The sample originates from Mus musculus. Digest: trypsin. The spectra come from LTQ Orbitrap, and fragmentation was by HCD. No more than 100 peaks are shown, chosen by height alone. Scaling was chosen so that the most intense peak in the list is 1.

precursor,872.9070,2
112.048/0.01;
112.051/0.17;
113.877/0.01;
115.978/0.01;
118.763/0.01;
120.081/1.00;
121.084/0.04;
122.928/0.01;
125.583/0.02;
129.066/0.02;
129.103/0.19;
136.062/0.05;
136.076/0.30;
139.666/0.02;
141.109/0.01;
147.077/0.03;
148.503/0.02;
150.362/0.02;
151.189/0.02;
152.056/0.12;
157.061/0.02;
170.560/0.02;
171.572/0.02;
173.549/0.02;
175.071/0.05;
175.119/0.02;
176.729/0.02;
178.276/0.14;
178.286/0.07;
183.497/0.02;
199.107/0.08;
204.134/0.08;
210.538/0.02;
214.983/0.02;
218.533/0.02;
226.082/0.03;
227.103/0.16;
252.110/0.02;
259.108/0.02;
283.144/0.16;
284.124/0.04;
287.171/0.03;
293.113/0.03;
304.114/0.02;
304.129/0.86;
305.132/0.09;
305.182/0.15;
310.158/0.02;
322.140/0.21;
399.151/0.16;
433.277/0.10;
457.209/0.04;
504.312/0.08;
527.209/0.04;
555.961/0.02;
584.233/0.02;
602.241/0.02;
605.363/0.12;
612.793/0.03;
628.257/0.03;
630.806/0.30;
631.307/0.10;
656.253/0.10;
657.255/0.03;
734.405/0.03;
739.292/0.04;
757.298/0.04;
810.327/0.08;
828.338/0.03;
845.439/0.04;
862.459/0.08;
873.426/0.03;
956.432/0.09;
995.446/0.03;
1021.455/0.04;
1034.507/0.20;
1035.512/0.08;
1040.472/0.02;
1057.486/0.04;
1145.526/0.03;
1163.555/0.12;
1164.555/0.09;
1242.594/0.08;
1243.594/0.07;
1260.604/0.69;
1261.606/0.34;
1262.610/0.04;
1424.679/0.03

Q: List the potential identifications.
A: SSFYPEGDQETAKTGK [near certain]

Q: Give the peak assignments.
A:
ion	m/z
Imm-F	120.081
Imm-F isotope	121.084
y1-H2O	129.103
Imm-Y	136.076
a2	147.077
b2-H2O	157.061
b2	175.071
int. PE-CO	199.107
y2	204.134
int. PE	227.103
int. PEG	284.124
y3-H2O	287.171
b3-H2O	304.129
b3-H2O isotope	305.132
y3	305.182
b3	322.140
int. PEGD	399.151
y4	433.277
y5	504.312
int. PEGDQ	527.209
y6	605.363
y12++	630.806
y12++ isotope	631.307
int. PEGDQE	656.253
int. PEGDQE isotope	657.255
y7	734.405
y8-NH3	845.439
y8	862.459
y10	1034.507
y10 isotope	1035.512
y11	1163.555
y11 isotope	1164.555
y12-H2O	1242.594
y12-H2O isotope	1243.594
y12	1260.604
y12 isotope	1261.606
y12 2nd isotope	1262.610

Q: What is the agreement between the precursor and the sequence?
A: Taking 872.9049 as the calculated m/z, the error equals +2.5 ppm.

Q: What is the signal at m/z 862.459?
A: m/z 862.459 is y8: the last 8 residues (QETAKTGK), charge 1+.

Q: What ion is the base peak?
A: Ion Imm-F is the peak at m/z 120.081: the immonium ion of phenylalanine.